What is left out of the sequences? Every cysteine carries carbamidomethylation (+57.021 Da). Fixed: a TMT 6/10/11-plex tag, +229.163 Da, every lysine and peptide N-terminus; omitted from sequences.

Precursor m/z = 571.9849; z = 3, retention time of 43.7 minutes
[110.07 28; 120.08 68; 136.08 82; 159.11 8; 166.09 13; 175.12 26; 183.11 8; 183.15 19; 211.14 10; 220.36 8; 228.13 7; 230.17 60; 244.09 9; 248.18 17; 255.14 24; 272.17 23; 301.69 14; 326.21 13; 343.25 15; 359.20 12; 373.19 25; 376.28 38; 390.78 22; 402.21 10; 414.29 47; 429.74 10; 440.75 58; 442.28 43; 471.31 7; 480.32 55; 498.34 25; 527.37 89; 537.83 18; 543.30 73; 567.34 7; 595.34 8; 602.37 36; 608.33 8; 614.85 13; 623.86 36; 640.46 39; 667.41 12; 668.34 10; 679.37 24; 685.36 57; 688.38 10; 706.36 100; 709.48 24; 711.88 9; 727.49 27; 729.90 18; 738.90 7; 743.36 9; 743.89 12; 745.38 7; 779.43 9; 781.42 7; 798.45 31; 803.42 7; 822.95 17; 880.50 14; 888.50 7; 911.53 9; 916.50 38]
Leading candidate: PTDYPLLNEGLPR
Reliability: very strong
Formula: C75[13C]4H125N18[15N]O23; Theoretical neutral mass: 1712.9300 Da; Error: +1.7 ppm; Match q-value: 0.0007; Protein: Molybdopterin oxidoreductase (DQK91_01700, A0A6P1ZL42); Protein positions: 6-18; Protein's organism: Oceanidesulfovibrio marinus
Identified fragments:
  175.12 y1
  272.17 y2
  442.28 y4
  685.36 y6
  798.45 y7
  911.53 y8
  543.30 b3
  706.36 b4
  803.42 b5
  916.50 b6
  255.14 y2-17
  668.34 y6-17
  781.42 y7-17
  888.50 a6
  136.08 imm. Y
  230.17 tag ion

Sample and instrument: In terms of species, the sample is from Oceanidesulfovibrio marinus. Sample conditions: run type: fraction series; strain: CS1; material: cells. Cleaved with trypsin. Instrument used: Q Exactive Plus. Fragmentation used: HCD.